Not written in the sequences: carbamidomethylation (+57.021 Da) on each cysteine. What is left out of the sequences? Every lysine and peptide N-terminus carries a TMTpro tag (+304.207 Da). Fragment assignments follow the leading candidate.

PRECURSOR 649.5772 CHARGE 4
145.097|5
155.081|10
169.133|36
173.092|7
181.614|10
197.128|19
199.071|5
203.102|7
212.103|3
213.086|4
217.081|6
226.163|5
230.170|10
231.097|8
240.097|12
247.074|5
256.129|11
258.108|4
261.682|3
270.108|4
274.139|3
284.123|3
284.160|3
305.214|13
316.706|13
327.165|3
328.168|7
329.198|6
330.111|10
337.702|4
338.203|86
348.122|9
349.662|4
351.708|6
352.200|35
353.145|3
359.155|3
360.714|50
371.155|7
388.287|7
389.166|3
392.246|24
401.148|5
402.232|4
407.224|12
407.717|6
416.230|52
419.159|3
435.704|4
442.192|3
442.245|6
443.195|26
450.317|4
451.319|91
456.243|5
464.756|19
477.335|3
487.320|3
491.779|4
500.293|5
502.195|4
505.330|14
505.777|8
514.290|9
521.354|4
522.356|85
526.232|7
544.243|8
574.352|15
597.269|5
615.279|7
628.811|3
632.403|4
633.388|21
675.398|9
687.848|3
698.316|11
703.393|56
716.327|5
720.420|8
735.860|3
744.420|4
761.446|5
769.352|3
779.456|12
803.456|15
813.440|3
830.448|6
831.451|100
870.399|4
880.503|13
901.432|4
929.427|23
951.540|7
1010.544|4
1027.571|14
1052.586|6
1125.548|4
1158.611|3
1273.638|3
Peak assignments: 451.319 y1 | 226.163 y1^2 | 522.356 y2 | 261.682 y2^2 | 779.456 y4 | 880.503 y5 | 951.540 y6 | 1052.586 y7 | 392.246 b1 | 505.330 b2 | 929.427 b5 | 1125.548 b7 | 632.403 y3-H2O | 633.388 y3-NH3 | 761.446 y4-H2O | 487.320 b2-H2O | 574.352 b3-H3PO4 | 703.393 b4-H3PO4 | 831.451 b5-H3PO4 | 1027.571 b7-H3PO4 | 1158.611 b8-H3PO4 | 1273.638 b9-H3PO4 | 477.335 a2 | 901.432 a5 | 145.097 int. TA-CO | 155.081 int. TA-H2O | 169.133 int. PV-CO | 173.092 int. TA | 197.128 int. PV | 199.071 int. DT-H2O | 203.102 int. TE-CO | 213.086 int. TE-H2O | 217.081 int. DT | 231.097 int. TE | 240.097 int. EQ-H2O | 247.074 int. MD | 256.129 int. TAT-H2O | 258.108 int. EQ | 274.139 int. TAT | 328.168 int. PVM | 330.111 int. MDT-H2O | 348.122 int. MDT | 359.155 int. TEQ | 389.166 int. DTAT | 419.159 int. MDTA | 443.195 int. PVMD | 544.243 int. PVMDT | 615.279 int. PVMDTA | 305.214 whole tag
Peptide call: SLS(ph)EQPVMDTATATEQAK - 99%
PTMs: phosphorylation on S3
Chemical formula: C94[13C]14H182N23[15N]4O41PS
Monoisotopic mass: 2594.2796 Da
Precursor mass error: +0.0 ppm
Bonds covered: 10 of 17
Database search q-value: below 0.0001
Species: Homo sapiens
Observed mass: 2594.280 Da
Order not fixed by the main ion series: S3-Q5, P6-V7, M8-A11, E15-Q16

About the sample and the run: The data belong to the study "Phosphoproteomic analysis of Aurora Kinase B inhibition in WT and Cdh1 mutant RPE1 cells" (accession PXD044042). Species of origin: Homo sapiens. Sample details: strain: RPE1; material: cells; tmt mix: wild type and Cdh1 mutant, barasertib and untreated. Proteins were subjected to digestion with trypsin. MS2 spectra: HCD, acquired on Orbitrap Eclipse.